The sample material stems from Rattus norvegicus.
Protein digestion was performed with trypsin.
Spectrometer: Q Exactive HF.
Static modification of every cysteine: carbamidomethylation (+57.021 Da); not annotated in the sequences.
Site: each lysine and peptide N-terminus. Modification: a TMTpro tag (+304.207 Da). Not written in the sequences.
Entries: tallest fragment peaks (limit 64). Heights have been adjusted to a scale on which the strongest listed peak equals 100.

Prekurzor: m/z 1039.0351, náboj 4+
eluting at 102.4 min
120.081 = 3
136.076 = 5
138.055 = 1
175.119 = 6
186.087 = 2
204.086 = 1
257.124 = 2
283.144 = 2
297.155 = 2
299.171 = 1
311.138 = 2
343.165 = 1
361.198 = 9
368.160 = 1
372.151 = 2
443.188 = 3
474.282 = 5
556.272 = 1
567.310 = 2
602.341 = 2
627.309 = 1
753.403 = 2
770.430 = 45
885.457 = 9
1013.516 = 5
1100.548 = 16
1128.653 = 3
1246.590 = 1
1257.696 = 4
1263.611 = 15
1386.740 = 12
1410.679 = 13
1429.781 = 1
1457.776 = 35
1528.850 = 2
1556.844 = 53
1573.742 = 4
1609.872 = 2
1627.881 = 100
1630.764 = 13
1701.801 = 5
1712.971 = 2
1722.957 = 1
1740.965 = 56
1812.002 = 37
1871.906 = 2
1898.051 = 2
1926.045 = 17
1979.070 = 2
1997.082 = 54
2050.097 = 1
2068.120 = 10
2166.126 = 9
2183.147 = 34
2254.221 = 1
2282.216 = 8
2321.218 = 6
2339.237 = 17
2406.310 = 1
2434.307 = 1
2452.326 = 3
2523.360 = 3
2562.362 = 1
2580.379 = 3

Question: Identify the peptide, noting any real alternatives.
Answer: FDKEEEAVAIANAADVGLAGYFYSQDPAQIWR
Assignment confidence: 99%
Also possible: none found

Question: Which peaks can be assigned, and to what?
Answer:
1627.881,b9
1740.965,b10
1997.082,b13
1556.844,b8
770.430,y6
1812.002,b11
1457.776,b7
2183.147,b15
1926.045,b12
2339.237,b17
1100.548,y9
1263.611,y10
1630.764,y13
1410.679,y11
1386.740,b6
2068.120,b14
885.457,y7
361.198,y2
2166.126,b15-NH3
2282.216,b16
2321.218,b17-H2O
175.119,y1
1013.516,y8
136.076,imm(Y)
474.282,y3
1701.801,y14
1573.742,y12
1257.696,b5
2580.379,b20
120.081,imm(F)
2452.326,b18
1128.653,b4
2523.360,b19
297.155,int PAQ
1528.850,a8
283.144,int YF-CO
186.087,int AN
1609.872,b9-H2O
372.151,int NAAD
1712.971,a10
602.341,y4
1871.906,y16
1979.070,b13-H2O
567.310,b2
753.403,y6-NH3
257.124,int ANA
311.138,int YF
1898.051,a12
1722.957,b10-H2O
299.171,int IAN
2050.097,b14-H2O
368.160,int GYF
1429.781,a7
2434.307,b18-H2O
2254.221,a16
1246.590,y10-NH3
2562.362,b20-H2O

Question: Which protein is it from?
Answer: Succinate-semialdehyde dehydrogenase, mitochondrial (Aldh5a1, P51650), residues 437 to 468.

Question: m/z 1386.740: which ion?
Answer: Ion b6 is the peak at m/z 1386.740: the first 6 residues (FDKEEE), charge 1+.